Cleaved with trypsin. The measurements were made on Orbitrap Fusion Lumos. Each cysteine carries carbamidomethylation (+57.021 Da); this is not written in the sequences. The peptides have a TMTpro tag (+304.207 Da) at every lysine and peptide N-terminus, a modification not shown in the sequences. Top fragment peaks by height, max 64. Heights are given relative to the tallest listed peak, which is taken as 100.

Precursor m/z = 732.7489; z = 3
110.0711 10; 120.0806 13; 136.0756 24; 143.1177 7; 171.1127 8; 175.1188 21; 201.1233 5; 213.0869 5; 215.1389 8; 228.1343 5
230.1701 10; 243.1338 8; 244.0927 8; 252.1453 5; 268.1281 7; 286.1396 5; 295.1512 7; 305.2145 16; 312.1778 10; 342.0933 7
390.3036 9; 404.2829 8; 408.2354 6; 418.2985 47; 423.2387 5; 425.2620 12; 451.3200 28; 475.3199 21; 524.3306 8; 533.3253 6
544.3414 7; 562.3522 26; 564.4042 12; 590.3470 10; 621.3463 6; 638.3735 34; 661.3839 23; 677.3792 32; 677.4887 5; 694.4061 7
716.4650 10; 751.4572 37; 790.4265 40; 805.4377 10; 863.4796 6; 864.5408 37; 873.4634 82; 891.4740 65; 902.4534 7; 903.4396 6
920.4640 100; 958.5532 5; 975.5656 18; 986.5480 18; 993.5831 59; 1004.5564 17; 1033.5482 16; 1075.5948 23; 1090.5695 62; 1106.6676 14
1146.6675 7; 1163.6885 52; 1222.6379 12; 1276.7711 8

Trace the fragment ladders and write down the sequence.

The precursor's neutral mass is 2195.225 Da, given m/z 732.7489 and charge 3+.

y series, read from the C-terminus, beginning at water plus a proton (19.018):
y1 175.1188: +156.1010 = R
y2 312.1778: +137.0590 = H
y3 425.2620: +113.0842 = L/I
y4 524.3306: +99.0686 = V
y5 638.3735: +114.0429 = N
y6 751.4572: +113.0837 = L/I
y7 864.5408: +113.0836 = L/I
y8 993.5831: +129.0423 = E
y9 1106.6676: +113.0845 = L/I
y10 1163.6885: +57.0209 = G
y11 1276.7711: +113.0826 = L/I
Interval from the last y ion to the full peptide (MH+): 919.46 = residues not identified by this step

b ladder from the N-terminus, baseline proton = 1.007:
b1 418.2985: +417.2912 = L/I with the terminal +304.21
b2 475.3199: +57.0214 = G
b3 562.3522: +87.0323 = S
b4 677.3792: +115.0270 = D
b5 805.4377: +128.0585 = Q
b6 920.4640: +115.0263 = D
b7 1033.5482: +113.0842 = L/I
b8 1090.5695: +57.0213 = G

The peptide that matches is IGSDQDLGIELLNVLHR, with a calculated mass of 2195.223 Da. Telling L from I takes more than these masses.

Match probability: 99%
Explained peaks: 920.4640 = b6+; 1090.5695 = b8+; 993.5831 = y8+; 1163.6885 = y10+; 418.2985 = b1+; 864.5408 = y7+; 751.4572 = y6+; 638.3735 = y5+; 677.3792 = b4+; 562.3522 = b3+; 175.1188 = y1+; 475.3199 = b2+; 975.5656 = y8-H2O+; 305.2145 = cleaved tag; 1033.5482 = b7+; 1106.6676 = y9+; 425.2620 = y3+; 312.1778 = y2+; 110.0711 = imm H; 805.4377 = b5+; 390.3036 = a1+; 171.1127 = LG internal; 524.3306 = y4+; 244.0927 = DQ internal; 243.1338 = IE internal; 1276.7711 = y11+; 215.1389 = IE-CO internal; 143.1177 = LG-CO internal; 902.4534 = b6-H2O+; 295.1512 = y2-NH3+; 544.3414 = b3-H2O+; 1146.6675 = y10-NH3+; 621.3463 = y5-NH3+; 903.4396 = b6-NH3+; 408.2354 = y3-NH3+; 286.1396 = DLG internal; 228.1343 = LN internal